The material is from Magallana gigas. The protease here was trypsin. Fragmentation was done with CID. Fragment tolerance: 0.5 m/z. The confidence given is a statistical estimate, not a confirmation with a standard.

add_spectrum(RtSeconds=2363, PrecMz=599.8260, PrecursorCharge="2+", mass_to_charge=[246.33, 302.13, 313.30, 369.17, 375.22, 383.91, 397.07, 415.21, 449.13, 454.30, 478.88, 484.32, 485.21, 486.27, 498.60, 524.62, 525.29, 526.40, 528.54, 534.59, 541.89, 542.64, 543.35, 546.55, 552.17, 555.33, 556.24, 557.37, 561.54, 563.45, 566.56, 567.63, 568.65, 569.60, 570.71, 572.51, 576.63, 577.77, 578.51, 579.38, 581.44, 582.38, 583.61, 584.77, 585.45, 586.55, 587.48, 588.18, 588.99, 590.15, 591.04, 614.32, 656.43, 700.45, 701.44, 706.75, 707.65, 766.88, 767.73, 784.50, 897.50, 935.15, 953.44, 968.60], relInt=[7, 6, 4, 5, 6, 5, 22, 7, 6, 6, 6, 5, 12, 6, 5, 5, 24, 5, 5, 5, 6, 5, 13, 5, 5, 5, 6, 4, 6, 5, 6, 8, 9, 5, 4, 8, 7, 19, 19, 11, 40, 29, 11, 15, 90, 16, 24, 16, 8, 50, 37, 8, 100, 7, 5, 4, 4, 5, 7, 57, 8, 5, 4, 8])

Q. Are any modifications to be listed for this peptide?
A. No, none.

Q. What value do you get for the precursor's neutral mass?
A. 1197.637 Da, calculated as (m/z − 1.00728) × 2.

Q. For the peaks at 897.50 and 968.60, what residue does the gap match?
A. The separation is 71.10, consistent with alanine (A) at residue mass 71.04.

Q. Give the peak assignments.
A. 246.33 -> y2; 302.13 -> b3; 375.22 -> y3; 415.21 -> b4; 525.29 -> b5-H2O; 526.40 -> b5-H2O 13C; 543.35 -> b5; 585.45 -> y5; 586.55 -> y5 13C; 614.32 -> b6; 656.43 -> y6; 784.50 -> y7; 897.50 -> y8; 968.60 -> y9

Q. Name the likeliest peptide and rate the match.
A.
1. ETALQAPLEAR | 0.99